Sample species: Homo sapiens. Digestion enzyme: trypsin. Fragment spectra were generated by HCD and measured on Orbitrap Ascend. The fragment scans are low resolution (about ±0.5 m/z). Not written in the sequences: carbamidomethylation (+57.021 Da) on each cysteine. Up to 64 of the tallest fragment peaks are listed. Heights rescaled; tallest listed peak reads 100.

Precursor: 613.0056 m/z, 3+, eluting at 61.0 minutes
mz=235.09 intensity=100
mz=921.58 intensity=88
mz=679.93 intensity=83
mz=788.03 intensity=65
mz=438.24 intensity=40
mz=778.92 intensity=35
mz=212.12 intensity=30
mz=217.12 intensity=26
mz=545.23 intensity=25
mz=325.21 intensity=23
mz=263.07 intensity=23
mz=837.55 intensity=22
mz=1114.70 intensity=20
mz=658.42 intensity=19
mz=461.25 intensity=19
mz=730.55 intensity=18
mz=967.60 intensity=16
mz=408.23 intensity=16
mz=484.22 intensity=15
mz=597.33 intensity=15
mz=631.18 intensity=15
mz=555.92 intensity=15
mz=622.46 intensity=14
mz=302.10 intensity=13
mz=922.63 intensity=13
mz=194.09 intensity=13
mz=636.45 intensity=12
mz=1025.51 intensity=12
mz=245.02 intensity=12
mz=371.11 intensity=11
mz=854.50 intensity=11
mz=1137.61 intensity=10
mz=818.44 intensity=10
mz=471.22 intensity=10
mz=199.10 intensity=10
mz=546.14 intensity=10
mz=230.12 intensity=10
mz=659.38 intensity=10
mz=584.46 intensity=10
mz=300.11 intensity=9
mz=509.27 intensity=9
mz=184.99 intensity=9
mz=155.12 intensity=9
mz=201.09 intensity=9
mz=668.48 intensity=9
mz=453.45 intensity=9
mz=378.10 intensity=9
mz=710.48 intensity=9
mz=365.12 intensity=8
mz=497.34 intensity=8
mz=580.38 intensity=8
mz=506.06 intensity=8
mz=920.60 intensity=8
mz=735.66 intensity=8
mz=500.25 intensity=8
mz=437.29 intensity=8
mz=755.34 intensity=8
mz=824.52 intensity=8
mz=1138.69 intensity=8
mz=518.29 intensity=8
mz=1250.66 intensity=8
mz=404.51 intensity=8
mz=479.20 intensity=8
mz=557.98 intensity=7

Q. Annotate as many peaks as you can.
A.
y1 +K(+8): 155.12
y2 +G: 212.12
y3 +L: 325.21
y4 +I: 438.24
y6 +AL: 622.46
y8 +SD: 824.52
y9 +P: 921.58
y11 +GK(+8): 1114.70
y11^2+: 557.98
y13^2+ +PF: 679.93
y14^2+ +T: 730.55
y15^2+ +D: 788.03
y16^2+ +V: 837.55
b2 +YV: 263.07
b3 +D: 378.10
b4 +T: 479.20
y2-H2O: 194.09
y15-H2O^2+: 778.92
b2-H2O: 245.02
a2: 235.09
y9^2+ or b4-H2O: 461.25
y9 isotope: 922.63

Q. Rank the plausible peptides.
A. {"YVDTPFGK(+8)PSDALILGK(+8)": "99%"}

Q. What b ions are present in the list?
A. b2, b3 and b4.

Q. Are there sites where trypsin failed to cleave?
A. None.